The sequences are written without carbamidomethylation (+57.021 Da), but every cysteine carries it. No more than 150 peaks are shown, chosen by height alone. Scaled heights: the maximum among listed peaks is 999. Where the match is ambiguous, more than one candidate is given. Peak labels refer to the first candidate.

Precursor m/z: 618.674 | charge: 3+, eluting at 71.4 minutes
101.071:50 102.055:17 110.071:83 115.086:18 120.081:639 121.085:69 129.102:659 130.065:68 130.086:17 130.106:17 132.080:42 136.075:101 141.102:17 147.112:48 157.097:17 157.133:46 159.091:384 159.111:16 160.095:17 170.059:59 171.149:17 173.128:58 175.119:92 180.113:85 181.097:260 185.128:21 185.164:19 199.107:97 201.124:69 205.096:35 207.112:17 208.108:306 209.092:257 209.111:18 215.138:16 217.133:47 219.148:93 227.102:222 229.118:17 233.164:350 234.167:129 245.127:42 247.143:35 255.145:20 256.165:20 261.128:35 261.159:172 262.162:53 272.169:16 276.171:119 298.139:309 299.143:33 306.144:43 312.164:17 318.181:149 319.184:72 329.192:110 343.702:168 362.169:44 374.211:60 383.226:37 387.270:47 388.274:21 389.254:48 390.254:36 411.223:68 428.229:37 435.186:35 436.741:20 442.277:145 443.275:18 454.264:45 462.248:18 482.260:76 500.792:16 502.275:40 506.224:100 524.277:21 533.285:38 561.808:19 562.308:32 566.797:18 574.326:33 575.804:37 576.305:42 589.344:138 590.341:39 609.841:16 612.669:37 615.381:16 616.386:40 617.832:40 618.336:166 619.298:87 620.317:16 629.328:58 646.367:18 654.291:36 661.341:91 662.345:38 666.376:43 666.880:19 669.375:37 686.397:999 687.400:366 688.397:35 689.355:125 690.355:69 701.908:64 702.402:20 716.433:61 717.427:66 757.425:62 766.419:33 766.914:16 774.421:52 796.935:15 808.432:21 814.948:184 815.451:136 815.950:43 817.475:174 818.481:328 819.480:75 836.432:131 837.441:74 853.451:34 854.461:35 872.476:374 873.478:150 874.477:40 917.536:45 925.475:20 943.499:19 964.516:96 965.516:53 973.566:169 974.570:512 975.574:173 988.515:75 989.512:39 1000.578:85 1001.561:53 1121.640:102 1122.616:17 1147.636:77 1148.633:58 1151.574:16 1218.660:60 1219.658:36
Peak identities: a1 (101.071), imm. E (102.055), imm. F (120.081), imm. F 13C (121.085), int(AL-28) (157.133), imm. W (159.091), imm. W 13C (160.095), y1 (175.119), int(AL) (185.128), int(PE-28) (199.107), b2-18 (208.108), b2-17 (209.092), b2-18 13C (209.111), int(PF-28) (217.133), int(PE) (227.102), int(FL-28) (233.164), int(FL-28) 13C (234.167), int(PF) (245.127), y2-17 (255.145), int(ALA) (256.165), int(FL) (261.159), int(FL) 13C (262.162), y2 (272.169), int(FK) (276.171), int(PEA) (298.139), int(PEA) 13C (299.143), b3-17 (306.144), y3-17 (312.164), int(FLG) (318.181), int(FLG) 13C (319.184), y3 (329.192), y6^2 (343.702), int(PEAL) (411.223), y7-17^2 (428.229), b4-17 (435.186), y7^2 (436.741), y4 (442.277), int(FKW) (462.248), int(PEALA) (482.260), y8^2 (500.792), b5-17 (506.224), int(AFKW) (533.285), y9^2 (574.326), b10-18^2 (575.804), b10-18^2 13C (576.305), y5 (589.344), y10^2 (609.841), precursor-18^3 (612.669), int(PEALAF) (629.328), y11^2 (666.376), y11^2 13C (666.880), y6-17 (669.375), y6 (686.397), y6 13C (687.400), y6 13C2 (688.397), b7-18 (689.355), b7-18 13C (690.355), y12^2 (701.908), y13-18^2 (757.425), y13^2 (766.419), y13^2 13C (766.914), y14^2 (814.948), y14^2 13C (815.451), y14^2 13C2 (815.950), b8-18 (836.432), b8-18 13C (837.441), y15-18^2 (854.461), y7 (872.476), y7 13C (873.478), y7 13C2 (874.477), b9-18 (964.516), b9-18 13C (965.516), y8 (1000.578), y9 (1147.636), y9 13C (1148.633), b10-17 (1151.574)
Likeliest peptide: QPPEALAFKWPFLGPR
Confidence: 99%
Mods: none; Formula: C91H132N22O20; Calculated monoisotopic mass: 1852.9988 Da; Cleavages seen: 14 of 15; Species: Homo sapiens; Neutral mass: 1853.000 Da

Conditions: Sample: Homo sapiens. Conditions of this sample: material: ejaculated spermatozoa. The protease here was trypsin. MS/MS fragmentation: HCD.